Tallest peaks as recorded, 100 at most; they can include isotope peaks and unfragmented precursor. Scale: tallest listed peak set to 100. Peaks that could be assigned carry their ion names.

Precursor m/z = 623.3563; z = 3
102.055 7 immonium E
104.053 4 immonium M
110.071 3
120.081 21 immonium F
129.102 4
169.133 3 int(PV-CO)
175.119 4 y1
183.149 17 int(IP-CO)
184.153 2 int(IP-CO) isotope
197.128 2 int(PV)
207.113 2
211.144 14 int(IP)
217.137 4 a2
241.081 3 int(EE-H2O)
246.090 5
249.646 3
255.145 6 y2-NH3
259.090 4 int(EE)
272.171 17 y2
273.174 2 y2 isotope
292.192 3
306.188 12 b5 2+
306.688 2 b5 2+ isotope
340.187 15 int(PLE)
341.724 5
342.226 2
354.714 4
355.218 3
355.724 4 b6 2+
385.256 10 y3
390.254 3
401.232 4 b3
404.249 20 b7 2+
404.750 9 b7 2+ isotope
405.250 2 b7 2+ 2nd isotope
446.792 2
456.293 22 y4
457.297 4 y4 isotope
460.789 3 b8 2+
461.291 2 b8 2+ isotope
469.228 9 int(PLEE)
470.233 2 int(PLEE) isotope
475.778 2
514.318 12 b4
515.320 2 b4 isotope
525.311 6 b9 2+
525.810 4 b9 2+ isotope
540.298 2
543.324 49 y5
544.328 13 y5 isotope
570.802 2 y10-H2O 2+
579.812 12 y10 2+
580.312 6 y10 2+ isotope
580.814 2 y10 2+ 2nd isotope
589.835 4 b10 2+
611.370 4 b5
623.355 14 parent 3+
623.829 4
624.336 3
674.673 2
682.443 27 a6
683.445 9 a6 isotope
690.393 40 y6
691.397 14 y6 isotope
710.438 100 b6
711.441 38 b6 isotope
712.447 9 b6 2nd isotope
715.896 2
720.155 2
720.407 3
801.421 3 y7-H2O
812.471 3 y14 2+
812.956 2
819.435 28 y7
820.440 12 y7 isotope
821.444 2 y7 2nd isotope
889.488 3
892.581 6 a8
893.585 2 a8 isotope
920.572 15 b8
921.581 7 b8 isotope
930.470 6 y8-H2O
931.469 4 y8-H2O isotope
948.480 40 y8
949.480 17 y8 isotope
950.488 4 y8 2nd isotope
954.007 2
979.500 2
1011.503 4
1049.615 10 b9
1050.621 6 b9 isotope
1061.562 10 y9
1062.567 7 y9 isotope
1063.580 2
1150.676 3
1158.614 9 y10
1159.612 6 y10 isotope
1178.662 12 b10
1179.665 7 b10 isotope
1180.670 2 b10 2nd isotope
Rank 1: MIRIPVPLEEFSALPR (near certain)
Modified residues: none | Molecular formula: C86H142N22O22S | Precursor mass error: +4.3 ppm | Explained intensity: 92% | Backbone bonds with an ion: 14 of 15 | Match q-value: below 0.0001 | Protein: Efflux transporter, RND family, MFP subunit (Amuc_1939, B2UNN6) | Organism: Akkermansia muciniphila | Residues whose order the peaks leave open: M1-I2

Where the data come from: The biological material was derived from Akkermansia muciniphila ATCC BAA-835. The study examines how the gut bacterium Akkermansia muciniphila MucT adapts at the proteome level to dietary proanthocyanidins, with attention to iron acquisition and xenosiderophore uptake. Cultures were grown in basal medium with cranberry PACs, grape skin PACs, urolithin A or a vehicle control, in triplicate, and harvested after 12 and 21 hours. Conditions of this sample: strain: MucT (ATCC BAA-835); material: cells; medium: basal medium; treatment: vehicle control; time: 12 h. The digest was prepared with trypsin. Instrument: Orbitrap Exploris 480 (fragmentation by HCD).